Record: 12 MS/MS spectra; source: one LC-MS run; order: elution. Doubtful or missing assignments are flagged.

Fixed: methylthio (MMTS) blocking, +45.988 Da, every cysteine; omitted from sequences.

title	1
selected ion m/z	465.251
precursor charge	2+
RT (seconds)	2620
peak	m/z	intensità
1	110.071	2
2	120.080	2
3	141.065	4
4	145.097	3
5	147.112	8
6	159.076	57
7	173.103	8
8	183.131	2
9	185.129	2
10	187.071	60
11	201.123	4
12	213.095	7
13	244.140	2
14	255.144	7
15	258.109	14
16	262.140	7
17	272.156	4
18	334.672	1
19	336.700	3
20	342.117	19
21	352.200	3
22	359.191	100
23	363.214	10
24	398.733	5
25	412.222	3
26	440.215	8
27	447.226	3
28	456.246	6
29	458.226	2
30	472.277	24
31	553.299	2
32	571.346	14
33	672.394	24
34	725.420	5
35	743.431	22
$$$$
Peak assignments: y1 = 147.112, a2 = 159.076, b2 = 187.071, TV internal = 201.123, b3 = 258.109, y2 = 262.140, y6 2+ = 336.700, y3 = 359.191, y7-H2O 2+ = 363.214, y8-H2O 2+ = 398.733, b5-H2O = 440.215, prec-H2O 2+ = 456.246, b5 = 458.226, y4 = 472.277, b6-H2O = 553.299, y5 = 571.346, y6 = 672.394, y7-H2O = 725.420, y7 = 743.431
Potential peptides:
- DAATVIPDK: almost certain

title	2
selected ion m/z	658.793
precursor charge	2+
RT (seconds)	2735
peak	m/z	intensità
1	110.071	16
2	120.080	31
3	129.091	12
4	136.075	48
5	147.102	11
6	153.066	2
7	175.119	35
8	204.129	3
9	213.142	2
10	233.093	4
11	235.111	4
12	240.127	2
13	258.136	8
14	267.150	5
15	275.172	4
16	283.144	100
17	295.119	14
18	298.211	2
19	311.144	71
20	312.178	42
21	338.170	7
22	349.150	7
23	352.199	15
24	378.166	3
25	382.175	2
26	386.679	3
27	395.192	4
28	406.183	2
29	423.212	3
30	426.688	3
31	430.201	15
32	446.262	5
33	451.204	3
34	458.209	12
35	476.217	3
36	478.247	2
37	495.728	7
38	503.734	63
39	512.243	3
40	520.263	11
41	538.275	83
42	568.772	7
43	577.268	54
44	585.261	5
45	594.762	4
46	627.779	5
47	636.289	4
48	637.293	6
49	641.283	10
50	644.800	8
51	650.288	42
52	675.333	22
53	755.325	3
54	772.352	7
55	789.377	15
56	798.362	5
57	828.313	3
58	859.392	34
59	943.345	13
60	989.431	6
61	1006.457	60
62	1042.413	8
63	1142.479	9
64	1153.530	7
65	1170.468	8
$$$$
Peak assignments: nothing assigned
Potential peptides: no peptide assigned

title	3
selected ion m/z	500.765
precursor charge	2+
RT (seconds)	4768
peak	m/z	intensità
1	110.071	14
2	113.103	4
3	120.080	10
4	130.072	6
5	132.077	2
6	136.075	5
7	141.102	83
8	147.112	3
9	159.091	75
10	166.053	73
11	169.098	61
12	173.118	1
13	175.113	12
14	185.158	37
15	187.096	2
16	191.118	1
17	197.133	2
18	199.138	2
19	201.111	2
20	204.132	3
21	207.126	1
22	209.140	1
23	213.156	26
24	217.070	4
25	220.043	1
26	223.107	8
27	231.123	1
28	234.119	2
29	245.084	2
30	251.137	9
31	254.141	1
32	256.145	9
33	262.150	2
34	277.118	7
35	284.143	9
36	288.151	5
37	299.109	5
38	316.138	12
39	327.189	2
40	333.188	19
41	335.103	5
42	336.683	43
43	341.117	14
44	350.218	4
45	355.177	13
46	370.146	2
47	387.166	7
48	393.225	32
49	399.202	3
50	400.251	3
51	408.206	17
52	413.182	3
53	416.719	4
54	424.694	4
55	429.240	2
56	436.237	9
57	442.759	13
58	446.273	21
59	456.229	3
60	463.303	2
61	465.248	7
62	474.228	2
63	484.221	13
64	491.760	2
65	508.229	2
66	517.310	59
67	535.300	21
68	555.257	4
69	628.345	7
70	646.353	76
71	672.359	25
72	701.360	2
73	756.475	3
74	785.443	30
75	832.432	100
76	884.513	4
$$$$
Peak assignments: a2 = 141.102, W immonium = 159.091, b2 = 169.098, y3 = 333.188, b3 = 355.177, AWE internal = 387.166, y7-NH3 2+ = 408.206, y7 2+ = 416.719, y4 = 446.273, b4 = 484.221, prec-H2O 2+ = 491.760, y5 = 517.310, b5 = 555.257, y6-H2O = 628.345, y6 = 646.353, y7 = 832.432
Potential peptides:
- (+26)-AAWEALGTR: highly likely

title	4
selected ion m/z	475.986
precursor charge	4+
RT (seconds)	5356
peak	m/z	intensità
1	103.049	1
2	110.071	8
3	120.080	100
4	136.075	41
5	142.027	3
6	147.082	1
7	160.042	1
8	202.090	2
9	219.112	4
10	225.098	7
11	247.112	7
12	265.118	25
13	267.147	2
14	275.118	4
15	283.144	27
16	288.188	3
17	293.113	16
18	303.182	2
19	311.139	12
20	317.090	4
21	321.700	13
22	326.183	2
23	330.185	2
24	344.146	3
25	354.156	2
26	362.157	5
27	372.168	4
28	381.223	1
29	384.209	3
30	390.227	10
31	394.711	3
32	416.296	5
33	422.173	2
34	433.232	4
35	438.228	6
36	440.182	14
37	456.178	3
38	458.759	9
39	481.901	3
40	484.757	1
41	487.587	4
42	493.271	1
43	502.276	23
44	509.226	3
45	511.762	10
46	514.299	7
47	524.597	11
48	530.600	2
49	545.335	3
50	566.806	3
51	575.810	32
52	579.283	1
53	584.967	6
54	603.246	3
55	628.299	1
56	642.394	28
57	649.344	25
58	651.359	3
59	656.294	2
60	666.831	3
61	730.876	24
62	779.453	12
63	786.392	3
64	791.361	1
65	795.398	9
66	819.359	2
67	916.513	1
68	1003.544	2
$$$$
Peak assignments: H immonium = 110.071, F immonium = 120.080, Y immonium = 136.075, SH internal = 225.098, YE-CO internal = 265.118, a2 = 283.144, YE internal = 293.113, b2 = 311.139, y5 2+ = 321.700, SHH-H2O internal = 344.146, FSH-H2O internal = 354.156, SHH internal = 362.157, FSH internal = 372.168, y6-H2O 2+ = 381.223, y9 3+ = 384.209, y6 2+ = 390.227, y3 = 416.296, b3-H2O = 422.173, y10 3+ = 433.232, b3 = 440.182, YEY internal = 456.178, y7 2+ = 458.759, y11 3+ = 487.587, y8-H2O 2+ = 493.271, y8 2+ = 502.276, FSHH internal = 509.226, y12 3+ = 530.600, y4 = 545.335, y9-H2O 2+ = 566.806, y9 2+ = 575.810, b4 = 603.246, y5 = 642.394, y10 2+ = 649.344, y11 2+ = 730.876, y6 = 779.453, y12-H2O 2+ = 786.392, y12 2+ = 795.398, y7 = 916.513, y8 = 1003.544
Potential peptides:
- FYEYFFSHHPELRK with an M+1 precursor: almost certain

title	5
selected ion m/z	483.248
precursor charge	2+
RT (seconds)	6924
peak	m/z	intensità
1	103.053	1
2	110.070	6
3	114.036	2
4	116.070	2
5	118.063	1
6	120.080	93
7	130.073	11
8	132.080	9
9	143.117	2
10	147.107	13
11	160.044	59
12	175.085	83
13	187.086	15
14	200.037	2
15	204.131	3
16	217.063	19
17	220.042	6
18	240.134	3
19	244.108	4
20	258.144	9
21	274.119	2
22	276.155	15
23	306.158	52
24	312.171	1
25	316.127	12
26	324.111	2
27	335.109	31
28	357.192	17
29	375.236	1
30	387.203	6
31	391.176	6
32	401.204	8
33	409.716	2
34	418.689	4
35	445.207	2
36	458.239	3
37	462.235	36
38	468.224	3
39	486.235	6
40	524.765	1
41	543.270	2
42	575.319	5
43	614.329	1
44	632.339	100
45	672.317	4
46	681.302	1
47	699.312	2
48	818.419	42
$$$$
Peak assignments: F immonium = 120.080, WG internal = 244.108, y2-H2O = 258.144, y2 = 276.155, a2 = 306.158, WE internal = 316.127, WGI internal = 357.192, b3 = 391.176, y6-NH3 2+ = 401.204, y6 2+ = 409.716, y3-NH3 = 445.207, y3 = 462.235, GIWE internal = 486.235, WGIW internal = 543.270, y4 = 575.319, y5-H2O = 614.329, y5 = 632.339, y6 = 818.419
Potential peptides:
- FWGIWEK: almost certain

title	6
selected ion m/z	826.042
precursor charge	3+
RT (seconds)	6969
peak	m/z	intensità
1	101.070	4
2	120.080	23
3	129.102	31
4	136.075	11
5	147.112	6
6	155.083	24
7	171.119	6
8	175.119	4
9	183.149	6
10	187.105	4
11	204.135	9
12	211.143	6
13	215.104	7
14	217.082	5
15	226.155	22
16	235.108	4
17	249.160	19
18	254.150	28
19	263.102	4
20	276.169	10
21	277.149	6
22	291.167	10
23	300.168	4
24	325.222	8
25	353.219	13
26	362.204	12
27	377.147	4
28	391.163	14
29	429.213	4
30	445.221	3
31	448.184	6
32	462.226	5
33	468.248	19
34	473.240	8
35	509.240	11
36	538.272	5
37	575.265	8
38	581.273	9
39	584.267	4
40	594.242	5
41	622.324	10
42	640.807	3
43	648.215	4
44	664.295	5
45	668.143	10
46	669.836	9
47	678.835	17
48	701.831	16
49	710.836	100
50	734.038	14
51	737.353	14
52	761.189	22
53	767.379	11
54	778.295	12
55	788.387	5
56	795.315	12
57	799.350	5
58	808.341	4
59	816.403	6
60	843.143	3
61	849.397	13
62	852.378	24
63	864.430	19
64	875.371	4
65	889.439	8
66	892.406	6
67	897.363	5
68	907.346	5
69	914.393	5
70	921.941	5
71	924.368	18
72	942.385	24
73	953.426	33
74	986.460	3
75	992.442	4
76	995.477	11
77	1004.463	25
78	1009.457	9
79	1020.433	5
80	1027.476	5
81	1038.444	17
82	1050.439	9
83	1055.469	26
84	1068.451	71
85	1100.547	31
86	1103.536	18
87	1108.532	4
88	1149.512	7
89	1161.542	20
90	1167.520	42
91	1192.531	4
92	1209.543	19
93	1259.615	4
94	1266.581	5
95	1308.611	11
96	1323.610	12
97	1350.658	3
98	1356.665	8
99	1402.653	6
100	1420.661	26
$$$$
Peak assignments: F immonium = 120.080, y1-H2O = 129.102, Y immonium = 136.075, y1 = 147.112, PG internal = 155.083, LP-CO internal = 183.149, y2-NH3 = 187.105, y2 = 204.135, LP internal = 211.143, VD internal = 215.104, DT internal = 217.082, SF internal = 235.108, a2 = 249.160, PGV internal = 254.150, y3 = 291.167, PGVV internal = 353.219, y4 = 362.204, PGVVD internal = 468.248, y5 = 509.240, y11 2+ = 584.267, b5 = 594.242, y6 = 622.324, y14-CH4SO 2+ = 678.835, y14-H2O 2+ = 701.831, y14 2+ = 710.836, y7 = 737.353, y15 2+ = 767.379, b7-NH3 = 778.295, b7 = 795.315, y8 = 852.378, a8 = 914.393, b8-H2O = 924.368, b8 = 942.385, y9 = 953.426, a9 = 1027.476, b9-NH3 = 1038.444, y10-H2O = 1050.439, b9 = 1055.469, y10 = 1068.451, y11-H2O = 1149.512, y11 = 1167.520, b11 = 1209.543, y13-CH4SO = 1259.615, y12 = 1266.581, b12 = 1308.611, y13 = 1323.610, y14-CH4SO = 1356.665, y14-H2O = 1402.653, y14 = 1420.661
Potential peptides:
- LYDSDNSFLPGVVDTDDLM(ox)ASGK with an M+1 precursor: highly likely

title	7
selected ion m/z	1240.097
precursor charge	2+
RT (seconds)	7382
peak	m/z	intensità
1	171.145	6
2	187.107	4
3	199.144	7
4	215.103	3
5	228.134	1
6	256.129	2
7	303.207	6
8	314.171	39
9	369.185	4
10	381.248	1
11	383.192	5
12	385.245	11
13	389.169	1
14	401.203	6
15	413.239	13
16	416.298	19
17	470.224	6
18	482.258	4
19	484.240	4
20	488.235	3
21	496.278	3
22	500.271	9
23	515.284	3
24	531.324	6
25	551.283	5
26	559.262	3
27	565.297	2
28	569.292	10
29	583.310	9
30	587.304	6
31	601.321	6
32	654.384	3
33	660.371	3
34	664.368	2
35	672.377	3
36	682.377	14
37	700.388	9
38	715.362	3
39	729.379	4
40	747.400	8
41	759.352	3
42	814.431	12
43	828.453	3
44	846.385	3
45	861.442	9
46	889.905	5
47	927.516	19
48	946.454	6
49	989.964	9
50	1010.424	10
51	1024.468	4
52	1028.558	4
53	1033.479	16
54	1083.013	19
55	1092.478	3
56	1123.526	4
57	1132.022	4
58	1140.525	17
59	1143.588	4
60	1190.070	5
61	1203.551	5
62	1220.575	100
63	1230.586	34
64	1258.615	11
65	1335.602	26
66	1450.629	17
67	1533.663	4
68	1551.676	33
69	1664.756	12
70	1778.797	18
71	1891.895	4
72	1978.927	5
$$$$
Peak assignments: VS internal = 187.107, b2 = 199.144, VD internal = 215.103, LN internal = 228.134, b3 = 314.171, a4 = 385.245, DVSS internal = 389.169, VDVS internal = 401.203, b4 = 413.239, y3 = 416.298, b5-H2O = 482.258, b5 = 500.271, y4 = 531.324, b6-H2O = 569.292, b6 = 587.304, y5 = 660.371, b7-H2O = 682.377, b7 = 700.388, y6 = 747.400, b8 = 814.431, y7 = 861.442, y15 2+ = 889.905, b9 = 927.516, y16 2+ = 946.454, y17 2+ = 989.964, y18-H2O 2+ = 1024.468, b10 = 1028.558, y18 2+ = 1033.479, y19 2+ = 1083.013, y9 = 1123.526, y20-NH3 2+ = 1132.022, y20 2+ = 1140.525, b11 = 1143.588, y21 2+ = 1190.070, y10-NH3 = 1203.551, y10 = 1220.575, prec-H2O 2+ = 1230.586, b12 = 1258.615, y11 = 1335.602, y12 = 1450.629, y13-H2O = 1533.663, y13 = 1551.676, y14 = 1664.756, y15 = 1778.797, y16 = 1891.895, y17 = 1978.927
Potential peptides:
- VVDVSSLNLTDDPLCNSEDLRK with an M+1 precursor: almost certain

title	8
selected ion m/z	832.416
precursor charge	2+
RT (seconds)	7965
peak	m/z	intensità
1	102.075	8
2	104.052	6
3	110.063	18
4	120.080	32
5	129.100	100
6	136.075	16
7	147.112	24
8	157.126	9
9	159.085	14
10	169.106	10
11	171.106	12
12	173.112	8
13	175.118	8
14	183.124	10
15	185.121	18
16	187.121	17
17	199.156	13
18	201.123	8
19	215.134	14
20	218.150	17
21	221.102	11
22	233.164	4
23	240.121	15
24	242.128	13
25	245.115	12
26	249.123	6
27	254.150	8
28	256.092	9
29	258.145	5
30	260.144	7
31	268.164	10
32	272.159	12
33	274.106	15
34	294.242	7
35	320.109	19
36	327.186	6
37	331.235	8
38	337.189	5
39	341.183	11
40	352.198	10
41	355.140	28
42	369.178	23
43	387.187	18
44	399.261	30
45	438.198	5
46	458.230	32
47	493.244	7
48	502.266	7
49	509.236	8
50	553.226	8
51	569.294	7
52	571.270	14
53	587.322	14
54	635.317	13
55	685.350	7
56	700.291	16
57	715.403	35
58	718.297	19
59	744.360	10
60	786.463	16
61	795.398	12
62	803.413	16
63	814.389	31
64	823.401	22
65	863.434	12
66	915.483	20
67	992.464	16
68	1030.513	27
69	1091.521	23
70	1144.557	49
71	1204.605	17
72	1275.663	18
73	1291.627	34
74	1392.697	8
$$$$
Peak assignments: F immonium = 120.080, y1-H2O = 129.100, y1 = 147.112, y2-NH3 = 201.123, y2 = 218.150, b3-H2O = 254.150, b3 = 272.159, y3 = 331.235, b5-H2O = 502.266, y6 = 715.403, prec-H2O 2+ = 823.401, y8 = 915.483, y9 = 1030.513, y10 = 1144.557, y11 = 1291.627
Potential peptides:
- LGTTFNDEAQQQLAK: almost certain

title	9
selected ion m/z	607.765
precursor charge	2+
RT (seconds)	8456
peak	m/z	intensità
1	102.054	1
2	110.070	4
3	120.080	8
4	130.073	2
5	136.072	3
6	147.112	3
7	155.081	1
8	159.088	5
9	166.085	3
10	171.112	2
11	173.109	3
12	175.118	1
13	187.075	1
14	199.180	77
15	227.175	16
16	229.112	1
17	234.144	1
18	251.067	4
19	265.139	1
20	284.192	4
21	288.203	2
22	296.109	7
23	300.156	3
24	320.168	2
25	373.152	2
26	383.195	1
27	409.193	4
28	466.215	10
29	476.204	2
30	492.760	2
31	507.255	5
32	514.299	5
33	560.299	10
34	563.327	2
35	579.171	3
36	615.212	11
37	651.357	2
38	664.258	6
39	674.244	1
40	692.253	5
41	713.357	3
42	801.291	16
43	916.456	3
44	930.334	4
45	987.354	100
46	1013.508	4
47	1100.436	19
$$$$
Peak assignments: E immonium = 102.054, y1 = 147.112, IG internal = 171.112, a2 = 199.180, b2 = 227.175, y2 = 296.109, IGE internal = 300.156, GEW internal = 373.152, y3 = 409.193, y4 = 466.215, y5 = 615.212, y6 = 801.291, y7 = 930.334, y8 = 987.354, y9 = 1100.436
Potential peptides:
- IIGEWCGLCK with an M+1 precursor: almost certain

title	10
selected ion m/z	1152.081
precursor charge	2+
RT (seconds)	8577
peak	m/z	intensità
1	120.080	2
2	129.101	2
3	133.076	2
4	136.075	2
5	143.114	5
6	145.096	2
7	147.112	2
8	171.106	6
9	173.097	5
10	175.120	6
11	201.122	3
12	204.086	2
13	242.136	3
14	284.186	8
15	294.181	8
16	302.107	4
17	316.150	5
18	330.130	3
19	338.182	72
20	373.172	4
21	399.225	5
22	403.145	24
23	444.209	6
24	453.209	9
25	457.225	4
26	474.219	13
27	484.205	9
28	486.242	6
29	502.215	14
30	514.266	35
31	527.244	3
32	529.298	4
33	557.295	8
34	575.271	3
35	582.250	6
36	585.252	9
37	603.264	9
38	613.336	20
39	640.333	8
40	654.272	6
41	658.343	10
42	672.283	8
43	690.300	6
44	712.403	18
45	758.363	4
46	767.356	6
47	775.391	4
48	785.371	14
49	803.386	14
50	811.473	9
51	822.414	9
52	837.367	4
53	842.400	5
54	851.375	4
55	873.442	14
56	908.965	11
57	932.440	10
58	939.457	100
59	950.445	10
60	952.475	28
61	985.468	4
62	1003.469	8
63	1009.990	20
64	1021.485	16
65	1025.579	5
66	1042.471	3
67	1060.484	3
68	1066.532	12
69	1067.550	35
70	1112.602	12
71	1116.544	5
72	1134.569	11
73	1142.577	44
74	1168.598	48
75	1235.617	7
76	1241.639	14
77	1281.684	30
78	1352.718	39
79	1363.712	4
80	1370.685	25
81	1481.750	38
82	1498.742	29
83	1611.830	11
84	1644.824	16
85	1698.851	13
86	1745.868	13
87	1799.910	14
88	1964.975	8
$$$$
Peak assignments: F immonium = 120.080, Y immonium = 136.075, y1 = 175.120, IDS internal = 316.150, y2 = 338.182, b4 = 399.225, y3 = 453.209, a6 = 529.298, b6 = 557.295, y4 = 582.250, b7-H2O = 640.333, b7 = 658.343, b8-H2O = 803.386, y6 = 842.400, y14 2+ = 873.442, y15 2+ = 908.965, b9-H2O = 932.440, y7 = 939.457, b9 = 950.445, y16 2+ = 952.475, b10-H2O = 1003.469, y17 2+ = 1009.990, b10 = 1021.485, y18 2+ = 1066.532, y8 = 1067.550, b11-H2O = 1116.544, b11 = 1134.569, prec-H2O 2+ = 1142.577, y9 = 1168.598, b12 = 1235.617, y10 = 1281.684, y11 = 1352.718, b13 = 1363.712, y12 = 1481.750, y13 = 1644.824, y14 = 1745.868, b18 = 1964.975
Potential peptides:
- GLIDSATYEALTKPFLEDYR with an M+1 precursor: almost certain

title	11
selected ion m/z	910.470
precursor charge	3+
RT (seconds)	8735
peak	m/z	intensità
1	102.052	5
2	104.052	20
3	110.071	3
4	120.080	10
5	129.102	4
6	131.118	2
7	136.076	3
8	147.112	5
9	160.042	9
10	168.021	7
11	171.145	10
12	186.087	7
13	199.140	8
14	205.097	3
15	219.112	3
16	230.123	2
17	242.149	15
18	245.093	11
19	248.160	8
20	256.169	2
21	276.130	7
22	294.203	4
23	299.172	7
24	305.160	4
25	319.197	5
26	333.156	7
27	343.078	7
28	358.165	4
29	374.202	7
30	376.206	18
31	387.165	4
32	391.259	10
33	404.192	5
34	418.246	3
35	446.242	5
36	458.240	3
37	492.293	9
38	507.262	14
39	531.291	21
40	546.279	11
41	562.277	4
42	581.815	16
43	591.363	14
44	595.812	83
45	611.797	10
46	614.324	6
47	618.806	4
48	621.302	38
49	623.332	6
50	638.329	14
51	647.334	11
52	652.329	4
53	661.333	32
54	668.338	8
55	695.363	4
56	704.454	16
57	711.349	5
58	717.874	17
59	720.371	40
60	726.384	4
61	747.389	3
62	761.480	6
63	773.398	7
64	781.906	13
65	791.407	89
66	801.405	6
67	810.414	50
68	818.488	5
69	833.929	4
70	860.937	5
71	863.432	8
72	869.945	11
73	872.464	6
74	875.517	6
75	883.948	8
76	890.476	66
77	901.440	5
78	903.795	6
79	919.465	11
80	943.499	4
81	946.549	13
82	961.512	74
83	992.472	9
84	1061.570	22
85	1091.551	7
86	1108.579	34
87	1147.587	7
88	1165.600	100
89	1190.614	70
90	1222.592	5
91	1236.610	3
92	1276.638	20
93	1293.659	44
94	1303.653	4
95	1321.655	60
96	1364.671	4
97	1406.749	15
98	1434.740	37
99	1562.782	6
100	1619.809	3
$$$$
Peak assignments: M immonium = 104.052, H immonium = 110.071, F immonium = 120.080, y1-H2O = 129.102, y1 = 147.112, QG internal = 186.087, GF internal = 205.097, FA internal = 219.112, LQ internal = 242.149, y2 = 248.160, b3 = 256.169, LQG internal = 299.172, y3 = 319.197, QGF internal = 333.156, QGFA internal = 404.192, LQGF internal = 446.242, b5 = 492.293, y5 = 507.262, b12 2+ = 531.291, y11-NH3 2+ = 546.279, b6 = 591.363, b13 2+ = 595.812, y6 = 621.302, y13-H2O 2+ = 638.329, y13 2+ = 647.334, b14-H2O 2+ = 652.329, b14 2+ = 661.333, y14-NH3 2+ = 695.363, b15 2+ = 717.874, y7 = 720.371, y8-H2O = 773.398, b16 2+ = 781.906, y8 = 791.407, b17-H2O 2+ = 801.405, b17 2+ = 810.414, b9 = 818.488, y9-H2O = 872.464, b10 = 875.517, b18 2+ = 883.948, y9 = 890.476, prec-H2O 3+ = 903.795, b19 2+ = 919.465, y10-H2O = 943.499, b11 = 946.549, y10 = 961.512, b12 = 1061.570, y11-NH3 = 1091.551, y11 = 1108.579, y12-H2O = 1147.587, y12 = 1165.600, b13 = 1190.614, y25 2+ = 1236.610, y13-NH3 = 1276.638, y13 = 1293.659, b14-H2O = 1303.653, b14 = 1321.655, y14 = 1406.749, b15 = 1434.740, b17 = 1619.809
Potential peptides:
- VVGVHVLGGGADEMLQGFAVAVNMGATK with an M+2 precursor: almost certain

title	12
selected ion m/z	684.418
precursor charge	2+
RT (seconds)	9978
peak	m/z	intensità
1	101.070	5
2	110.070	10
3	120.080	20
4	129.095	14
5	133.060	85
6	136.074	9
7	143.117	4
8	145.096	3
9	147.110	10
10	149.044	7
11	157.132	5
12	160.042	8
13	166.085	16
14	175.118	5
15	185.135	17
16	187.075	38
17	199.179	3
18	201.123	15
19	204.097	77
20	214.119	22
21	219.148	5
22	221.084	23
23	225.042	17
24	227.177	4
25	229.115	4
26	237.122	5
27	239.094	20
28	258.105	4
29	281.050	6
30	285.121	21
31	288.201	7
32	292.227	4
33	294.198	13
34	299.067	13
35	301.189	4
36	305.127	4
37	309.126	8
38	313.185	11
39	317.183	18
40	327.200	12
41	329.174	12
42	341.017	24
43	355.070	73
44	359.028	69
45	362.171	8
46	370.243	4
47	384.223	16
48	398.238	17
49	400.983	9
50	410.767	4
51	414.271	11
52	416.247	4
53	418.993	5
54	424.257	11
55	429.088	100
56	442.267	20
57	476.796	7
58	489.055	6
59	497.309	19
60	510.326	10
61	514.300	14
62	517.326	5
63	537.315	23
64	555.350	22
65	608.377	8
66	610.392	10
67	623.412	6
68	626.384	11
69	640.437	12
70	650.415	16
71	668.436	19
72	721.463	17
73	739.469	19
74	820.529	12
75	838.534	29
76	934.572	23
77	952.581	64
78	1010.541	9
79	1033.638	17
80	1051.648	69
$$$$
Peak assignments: y1 = 133.060, a2 = 143.117, y2-NH3 = 187.075, LL-CO internal = 199.179, y2 = 204.097, VN internal = 214.119, LL internal = 227.177, VNV internal = 313.185, y3 = 317.183, NVL internal = 327.200, AVNV internal = 384.223, y4-H2O = 398.238, a5 = 414.271, y4 = 416.247, b5-H2O = 424.257, b5 = 442.267, b6 = 555.350, a7 = 640.437, b7-H2O = 650.415, b7 = 668.436, b8-H2O = 721.463, b8 = 739.469, b9-H2O = 820.529, b9 = 838.534, b10-H2O = 934.572, b10 = 952.581, b11-H2O = 1033.638, b11 = 1051.648
Potential peptides:
- LGTGLLLAVNVLAN: almost certain

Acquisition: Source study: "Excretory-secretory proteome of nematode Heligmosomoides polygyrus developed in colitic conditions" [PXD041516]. The sample is from Heligmosomoides polygyrus bakeri. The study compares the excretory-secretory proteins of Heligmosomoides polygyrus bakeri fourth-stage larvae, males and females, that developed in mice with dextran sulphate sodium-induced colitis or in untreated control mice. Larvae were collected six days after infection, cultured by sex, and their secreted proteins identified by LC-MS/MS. L4 larvae collected 6 days post infection, cultured in vitro by sex; excretory-secretory proteins trypsin digested; LC-MS/MS on LTQ Orbitrap Elite (HCD); Mascot search against NCBInr Nematoda. Recorded for this sample: material: excretory-secretory products; time: L4 stage (6 days post infection). Protease used: trypsin. Instrument = LTQ Orbitrap Elite.